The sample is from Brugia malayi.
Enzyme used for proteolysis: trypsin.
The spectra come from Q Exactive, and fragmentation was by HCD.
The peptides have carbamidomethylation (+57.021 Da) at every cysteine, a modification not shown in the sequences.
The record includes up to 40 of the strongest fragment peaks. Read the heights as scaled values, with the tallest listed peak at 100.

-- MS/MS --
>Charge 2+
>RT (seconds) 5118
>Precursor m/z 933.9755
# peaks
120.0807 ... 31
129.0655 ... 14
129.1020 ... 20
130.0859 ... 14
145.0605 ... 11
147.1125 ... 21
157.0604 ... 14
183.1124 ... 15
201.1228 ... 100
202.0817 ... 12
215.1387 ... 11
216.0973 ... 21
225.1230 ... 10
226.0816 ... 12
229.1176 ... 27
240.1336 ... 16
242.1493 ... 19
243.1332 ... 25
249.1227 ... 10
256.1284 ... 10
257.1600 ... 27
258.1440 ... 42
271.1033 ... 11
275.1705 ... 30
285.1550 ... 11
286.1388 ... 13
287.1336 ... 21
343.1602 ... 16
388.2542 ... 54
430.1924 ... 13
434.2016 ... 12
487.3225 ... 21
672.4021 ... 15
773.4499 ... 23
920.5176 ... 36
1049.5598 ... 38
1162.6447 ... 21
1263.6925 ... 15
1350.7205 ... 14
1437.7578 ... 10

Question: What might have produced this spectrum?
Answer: DLGGSSSTLEFTNAVIQK - very high, 99%

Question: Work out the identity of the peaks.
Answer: 120.0807: immonium F, 129.1020: y_1-H2O, 130.0859: y_1-NH3, 145.0605: GS internal, 147.1125: y_1, 201.1228: a_2, 202.0817: GGS internal, 215.1387: TL internal, 216.0973: TN internal, 225.1230: LE-H2O internal, 229.1176: b_2, 242.1493: IQ internal, 243.1332: LE internal, 249.1227: FT internal, 257.1600: y_2-H2O, 258.1440: a_3, 275.1705: y_2, 285.1550: NAV internal, 286.1388: b_3, 287.1336: TNA internal, 343.1602: b_4, 388.2542: y_3, 430.1924: b_5, 434.2016: FTNA internal, 487.3225: y_4, 672.4021: y_6, 773.4499: y_7, 920.5176: y_8, 1049.5598: y_9, 1162.6447: y_10, 1263.6925: y_11, 1350.7205: y_12, 1437.7578: y_13